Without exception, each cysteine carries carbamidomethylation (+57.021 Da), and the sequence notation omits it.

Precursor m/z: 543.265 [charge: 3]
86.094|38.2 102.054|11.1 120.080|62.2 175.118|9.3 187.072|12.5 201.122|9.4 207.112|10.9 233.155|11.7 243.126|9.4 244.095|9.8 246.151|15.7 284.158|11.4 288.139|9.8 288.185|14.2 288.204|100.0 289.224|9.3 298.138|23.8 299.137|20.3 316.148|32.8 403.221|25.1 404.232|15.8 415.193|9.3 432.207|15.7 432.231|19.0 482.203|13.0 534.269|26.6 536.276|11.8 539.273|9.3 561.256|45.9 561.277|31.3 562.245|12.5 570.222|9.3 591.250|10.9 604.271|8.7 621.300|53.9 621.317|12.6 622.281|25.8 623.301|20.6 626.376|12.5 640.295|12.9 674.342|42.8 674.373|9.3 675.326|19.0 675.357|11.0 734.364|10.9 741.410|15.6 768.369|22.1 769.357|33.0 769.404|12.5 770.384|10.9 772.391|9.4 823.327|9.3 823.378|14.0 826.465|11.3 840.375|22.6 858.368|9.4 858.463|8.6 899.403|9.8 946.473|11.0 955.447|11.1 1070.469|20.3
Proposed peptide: TTMVTSFTNEDLLR, 90%
Modifications: none | Formula: C69H114N18O25S | Intensity explained: 32% | From protein: Chondroitin sulfate proteoglycan 4 (CSPG4, Q6UVK1) | Protein's organism: Homo sapiens | Measured neutral mass: 1626.773 Da
Marked peaks: 175.118 -> y1, 288.204 -> y2, 432.231 -> y11(3+), 534.269 -> b5, 621.300 -> b6, 768.369 -> b7, 741.410 -> y6-H2O, 539.273 -> y9-NH3(2+), 415.193 -> b4-H2O, 86.094 -> immonium L/I, 120.080 -> immonium F

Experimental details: The material is from Homo sapiens. Sample details: strain: 201B7 induced pluripotent stem cell line (passage 32); material: cell lysate tryptic digest. Proteins were digested with trypsin. MS/MS acquired on TripleTOF 5600.